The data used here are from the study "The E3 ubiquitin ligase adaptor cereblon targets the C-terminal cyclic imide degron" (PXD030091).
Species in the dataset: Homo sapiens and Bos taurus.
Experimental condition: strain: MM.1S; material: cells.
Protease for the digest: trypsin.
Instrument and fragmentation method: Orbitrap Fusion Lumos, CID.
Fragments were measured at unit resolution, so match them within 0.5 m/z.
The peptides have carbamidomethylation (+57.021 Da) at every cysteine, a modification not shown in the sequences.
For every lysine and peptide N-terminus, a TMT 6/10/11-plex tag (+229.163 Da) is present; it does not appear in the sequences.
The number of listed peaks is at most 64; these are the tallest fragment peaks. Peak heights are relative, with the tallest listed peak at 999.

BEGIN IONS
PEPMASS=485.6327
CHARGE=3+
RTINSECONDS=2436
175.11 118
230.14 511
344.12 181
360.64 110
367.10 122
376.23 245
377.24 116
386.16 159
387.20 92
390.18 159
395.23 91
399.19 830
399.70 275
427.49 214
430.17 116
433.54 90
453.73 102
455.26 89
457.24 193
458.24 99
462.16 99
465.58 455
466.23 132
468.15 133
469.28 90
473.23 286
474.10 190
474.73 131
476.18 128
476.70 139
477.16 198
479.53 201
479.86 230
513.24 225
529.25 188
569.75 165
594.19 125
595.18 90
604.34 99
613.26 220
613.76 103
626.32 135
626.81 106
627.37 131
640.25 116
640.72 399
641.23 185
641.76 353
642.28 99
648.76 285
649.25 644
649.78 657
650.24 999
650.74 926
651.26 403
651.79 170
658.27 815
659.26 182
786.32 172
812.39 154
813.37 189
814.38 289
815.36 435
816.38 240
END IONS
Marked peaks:
y1 175.11
y4²⁺ 399.19
y6²⁺ 513.24
y7²⁺ 569.75
b2 430.17
b3 529.25
b4 658.27
b5 786.32
b6²⁺ 462.16
b7²⁺ 640.72
precursor-H2O³⁺ 479.86
b4 isotope 659.26
Call: SLVEQHKR
Assignment confidence: 0.98
Chemical formula: C58[13C]8H113N17[15N]2O17; Mass error: -0.6 ppm; Explained intensity: 23%; Backbone bonds with an ion: 7 of 7